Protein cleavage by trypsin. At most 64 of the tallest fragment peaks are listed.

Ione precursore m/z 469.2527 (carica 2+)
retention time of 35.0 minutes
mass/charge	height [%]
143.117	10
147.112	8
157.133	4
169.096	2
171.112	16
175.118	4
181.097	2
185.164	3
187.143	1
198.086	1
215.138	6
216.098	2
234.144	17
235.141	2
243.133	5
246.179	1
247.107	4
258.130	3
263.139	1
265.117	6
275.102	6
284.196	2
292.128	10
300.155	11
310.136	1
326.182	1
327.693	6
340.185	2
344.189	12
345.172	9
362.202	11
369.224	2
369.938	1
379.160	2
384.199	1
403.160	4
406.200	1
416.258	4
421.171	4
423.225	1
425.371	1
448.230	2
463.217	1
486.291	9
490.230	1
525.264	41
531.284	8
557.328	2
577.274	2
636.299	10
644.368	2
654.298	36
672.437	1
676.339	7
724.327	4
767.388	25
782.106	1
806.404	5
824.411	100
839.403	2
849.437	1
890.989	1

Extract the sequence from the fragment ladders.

For precursor m/z 469.2527 and charge 2+: neutral mass 936.491 Da.

y ladder, read from the C-terminal end, beginning with water plus a proton (19.018):
y1 147.112: +128.094 = K
y2 234.144: +87.032 = S
y3 362.202: +128.058 = Q
y4 525.264: +163.062 = Y
y6 767.388: +242.124 = a gap that may be E + L/I, or K + N (this step gives no order)
y7 824.411: +57.023 = G
From the final y ion to the whole peptide (MH+): 113.09 = L/I

Beginning at a proton (1.007), read the b ions from the N-terminus:
b2 171.112: +170.105 = a gap that may be A + V, or G + L/I (this step gives no order)
b3 284.196: +113.084 = L/I

Across the two ladders, b 284.196 to the complement of y 525.264: 129.05 = E

The matching peptide is LGLEYQSK; 936.492 Da is its calculated mass. The ladders do not distinguish L from I.

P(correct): 0.99
Labelled peaks:
143.117,a2
147.112,y1
171.112,b2
198.086,int(QS-H2O)
215.138,int(LE-CO)
216.098,int(QS)
234.144,y2
243.133,int(LE)
263.139,y4 2+
284.196,b3
292.128,int(YQ)
300.155,int(GLE)
344.189,y3-H2O
345.172,y3-NH3
362.202,y3
379.160,int(YQS)
384.199,y6 2+
403.160,int(EYQ-H2O)
421.171,int(EYQ)
463.217,int(GLEY)
525.264,y4
636.299,y5-H2O
767.388,y6
806.404,y7-H2O
824.411,y7